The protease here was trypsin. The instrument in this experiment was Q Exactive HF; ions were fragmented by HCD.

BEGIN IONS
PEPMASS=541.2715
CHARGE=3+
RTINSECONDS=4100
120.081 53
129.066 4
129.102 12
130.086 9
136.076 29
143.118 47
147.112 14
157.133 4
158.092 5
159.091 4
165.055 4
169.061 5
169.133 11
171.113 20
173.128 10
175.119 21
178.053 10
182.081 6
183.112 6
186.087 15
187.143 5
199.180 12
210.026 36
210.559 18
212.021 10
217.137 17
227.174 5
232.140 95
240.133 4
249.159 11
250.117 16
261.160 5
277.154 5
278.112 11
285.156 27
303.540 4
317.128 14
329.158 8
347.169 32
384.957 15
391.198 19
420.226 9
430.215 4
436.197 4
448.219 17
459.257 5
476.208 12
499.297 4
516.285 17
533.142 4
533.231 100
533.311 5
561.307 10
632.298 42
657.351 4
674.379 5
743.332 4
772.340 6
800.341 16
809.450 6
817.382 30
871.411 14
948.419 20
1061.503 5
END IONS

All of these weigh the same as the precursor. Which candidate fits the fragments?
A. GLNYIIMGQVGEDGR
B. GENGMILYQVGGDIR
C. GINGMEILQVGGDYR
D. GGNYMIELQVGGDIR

Answer: A

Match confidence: 99%
Assigned peaks: 136.076 -> Y immonium; 143.118 -> a2; 158.092 -> y1-NH3; 171.113 -> b2; 175.119 -> y1; 186.087 -> int. GQ; 199.180 -> int. II-CO; 227.174 -> int. II; 232.140 -> y2; 249.159 -> int. YI-CO; 250.117 -> int. NY-CO; 277.154 -> int. YI; 278.112 -> int. NY; 285.156 -> b3; 317.128 -> int. MGQ; 329.158 -> y3-H2O; 347.169 -> y3; 391.198 -> int. LNY; 420.226 -> a4; 430.215 -> b4-H2O; 448.219 -> b4; 476.208 -> y4; 533.231 -> y5; 533.311 -> a5; 561.307 -> b5; 632.298 -> y6; 657.351 -> b6-NH3; 674.379 -> b6; 743.332 -> y7-NH3; 817.382 -> y8; 948.419 -> y9; 1061.503 -> y10